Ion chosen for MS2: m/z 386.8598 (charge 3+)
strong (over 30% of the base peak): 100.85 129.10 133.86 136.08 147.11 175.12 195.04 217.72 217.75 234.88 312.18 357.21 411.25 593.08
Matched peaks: 175.12 y(1) +R | 312.18 y(2) +H | 411.25 y(3) +V | 136.08 imm Y
Interpretation: LDNGGQYVHR
Probability: 75%
Could also be: none of these (confidence 25%)
Observed mass: 1157.558 Da

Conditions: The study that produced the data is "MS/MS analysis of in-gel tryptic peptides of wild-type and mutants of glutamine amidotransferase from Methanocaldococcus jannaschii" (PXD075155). Source species: Methanocaldococcus jannaschii. The study asks which residues near Asn109 catalyse its conversion to a stable succinimide in Methanocaldococcus jannaschii glutamine amidotransferase (MjGATase). Wild-type and single and double point-mutant proteins were purified, digested in-gel with trypsin and analysed by LC-MS/MS. The goal was to measure the proportions of intact Asn109, succinimide and Asp/isoAsp forms. For digestion, trypsin was used. Analysis was carried out on Q Exactive HF.